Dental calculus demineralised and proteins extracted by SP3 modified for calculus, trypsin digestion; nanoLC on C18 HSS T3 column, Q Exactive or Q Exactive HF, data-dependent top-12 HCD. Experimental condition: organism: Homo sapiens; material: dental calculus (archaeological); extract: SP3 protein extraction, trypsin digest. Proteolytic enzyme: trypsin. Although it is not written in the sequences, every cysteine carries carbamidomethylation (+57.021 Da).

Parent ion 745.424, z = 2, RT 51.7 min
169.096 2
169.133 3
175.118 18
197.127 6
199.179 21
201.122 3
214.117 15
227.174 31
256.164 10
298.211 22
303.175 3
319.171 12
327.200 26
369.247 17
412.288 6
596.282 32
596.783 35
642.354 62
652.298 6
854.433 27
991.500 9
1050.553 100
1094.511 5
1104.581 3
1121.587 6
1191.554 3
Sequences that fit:
1. LLAAAPVPDPIEQR, probability 99%
Modifications: none
Explained intensity: 77%
Backbone bonds with an ion: 8 of 13
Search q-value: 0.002
Order not shown by the fragments: P6-V7, P8-D9, P10-E12
What each peak is: 169.10 (int AP), 169.13 (int PV-CO), 175.12 (y1+), 197.13 (int PV), 199.18 (a2+), 214.12 (int AAA), 227.17 (b2+), 256.16 (int LAA), 298.21 (b3+), 303.18 (y2+), 327.20 (int LAAA), 369.25 (b4+), 642.35 (y5+), 854.43 (y7+), 1050.55 (y9+), 1121.59 (y10+)